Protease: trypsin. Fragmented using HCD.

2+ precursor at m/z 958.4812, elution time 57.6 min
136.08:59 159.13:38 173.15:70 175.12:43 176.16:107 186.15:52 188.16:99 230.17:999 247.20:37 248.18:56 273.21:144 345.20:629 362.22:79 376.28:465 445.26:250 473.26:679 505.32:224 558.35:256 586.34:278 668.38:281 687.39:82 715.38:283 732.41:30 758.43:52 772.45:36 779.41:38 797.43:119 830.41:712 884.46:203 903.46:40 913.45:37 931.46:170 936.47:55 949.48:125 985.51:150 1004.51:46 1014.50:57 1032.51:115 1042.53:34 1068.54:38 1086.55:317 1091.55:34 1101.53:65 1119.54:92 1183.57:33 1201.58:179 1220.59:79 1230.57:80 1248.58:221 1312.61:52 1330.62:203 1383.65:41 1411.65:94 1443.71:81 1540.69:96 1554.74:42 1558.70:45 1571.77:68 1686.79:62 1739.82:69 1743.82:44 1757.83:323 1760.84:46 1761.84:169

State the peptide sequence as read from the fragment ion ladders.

Taking the precursor at m/z 958.4812 with its charge of 2+, we get a neutral mass of 1914.948 Da.

y series, C-terminal residue first, counted from water plus a proton (19.018):
y1 376.28: +357.26 = K(+229.16)
y2 505.32: +129.04 = E
y3 668.38: +163.06 = Y
y4 797.43: +129.05 = E
y5 884.46: +87.03 = S
y6 985.51: +101.05 = T
y7 1086.55: +101.04 = T
y8 1201.58: +115.03 = D
y9 1330.62: +129.04 = E
y10 1443.71: +113.09 = L/I
y11 1571.77: +128.06 = Q
How far from the last y ion to MH+? 344.19 = D with the terminal +229.16

Reading from the N-terminal end, the b series starts at a proton (1.007):
b1 345.20: +344.19 = D with the terminal +229.16
b2 473.26: +128.06 = Q
b3 586.34: +113.08 = L/I
b4 715.38: +129.04 = E
b5 830.41: +115.03 = D
b6 931.46: +101.05 = T
b7 1032.51: +101.05 = T
b8 1119.54: +87.03 = S
b9 1248.58: +129.04 = E
b10 1411.65: +163.07 = Y
b11 1540.69: +129.04 = E
Difference between MH+ less water and the last b ion: 357.25 = K(+229.16)

The peptide in the match is (+229.16)-DQIEDTTSEYEK(+229.16), at 1914.946 Da by calculation. The ladders do not distinguish L from I.

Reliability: almost certain, 99%
Annotated peaks: 136.08 = imm(Y); 230.17 = tag ion; 345.20 = b1; 376.28 = y1; 445.26 = a2; 473.26 = b2; 505.32 = y2; 558.35 = a3; 586.34 = b3; 668.38 = y3; 687.39 = a4; 715.38 = b4; 779.41 = y4-H2O; 797.43 = y4; 830.41 = b5; 884.46 = y5; 903.46 = a6; 913.45 = b6-H2O; 931.46 = b6; 949.48 = precursor-H2O^2; 985.51 = y6; 1004.51 = a7; 1014.50 = b7-H2O; 1032.51 = b7; 1068.54 = y7-H2O; 1086.55 = y7; 1091.55 = a8; 1101.53 = b8-H2O; 1119.54 = b8; 1183.57 = y8-H2O; 1201.58 = y8; 1220.59 = a9; 1230.57 = b9-H2O; 1248.58 = b9; 1312.61 = y9-H2O; 1330.62 = y9; 1383.65 = a10; 1411.65 = b10; 1443.71 = y10; 1540.69 = b11; 1554.74 = y11-NH3; 1571.77 = y11